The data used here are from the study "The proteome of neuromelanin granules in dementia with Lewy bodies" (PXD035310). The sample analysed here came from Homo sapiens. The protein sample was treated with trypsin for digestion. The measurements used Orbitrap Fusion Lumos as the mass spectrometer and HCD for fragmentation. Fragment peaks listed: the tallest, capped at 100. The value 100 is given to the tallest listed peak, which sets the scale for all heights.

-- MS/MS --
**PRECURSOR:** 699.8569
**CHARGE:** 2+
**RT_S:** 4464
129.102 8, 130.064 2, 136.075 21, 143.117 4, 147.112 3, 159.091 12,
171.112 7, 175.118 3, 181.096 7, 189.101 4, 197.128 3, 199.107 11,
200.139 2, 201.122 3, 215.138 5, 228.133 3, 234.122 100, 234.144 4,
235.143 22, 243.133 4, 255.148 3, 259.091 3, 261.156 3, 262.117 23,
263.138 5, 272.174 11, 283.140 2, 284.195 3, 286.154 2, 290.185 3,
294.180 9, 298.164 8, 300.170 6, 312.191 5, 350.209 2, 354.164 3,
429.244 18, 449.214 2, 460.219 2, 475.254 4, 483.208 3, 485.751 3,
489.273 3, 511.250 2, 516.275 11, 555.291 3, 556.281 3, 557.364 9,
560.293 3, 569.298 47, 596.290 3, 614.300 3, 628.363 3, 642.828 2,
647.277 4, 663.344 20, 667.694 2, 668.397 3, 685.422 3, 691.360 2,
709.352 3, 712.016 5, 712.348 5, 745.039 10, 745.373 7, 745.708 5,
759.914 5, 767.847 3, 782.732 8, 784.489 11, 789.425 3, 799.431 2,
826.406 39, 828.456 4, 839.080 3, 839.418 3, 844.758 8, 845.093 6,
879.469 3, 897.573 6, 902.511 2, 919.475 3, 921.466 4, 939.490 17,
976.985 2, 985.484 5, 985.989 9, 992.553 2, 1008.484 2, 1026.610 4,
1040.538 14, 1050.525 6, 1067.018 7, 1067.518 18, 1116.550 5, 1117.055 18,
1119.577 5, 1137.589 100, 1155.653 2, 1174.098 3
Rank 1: [+57.0215]-GFPTIYFSPANK, probability 75%
Neutral mass: 1397.699 Da
Assignments:
y1-H2O	129.102
immonium Y	136.075
y1	147.112
PT-CO internal	171.112
PT-H2O internal	181.096
TI-H2O internal	197.128
PT internal	199.107
TI internal	215.138
a2	234.122
y2	261.156
b2	262.117
PAN internal	283.140
PTI-H2O internal	294.180
PTI internal	312.191
y4	429.244
b4	460.219
PTIY internal	475.254
IYFS internal	511.250
y5	516.275
b5-H2O	555.291
y10-H2O(2+)	560.293
y10(2+)	569.298
y11(2+)	642.828
y6	663.344
PTIYFS internal	709.352
y7	826.406
y8	939.490
y9	1040.538
b9	1067.518
y10-H2O	1119.577
y10	1137.589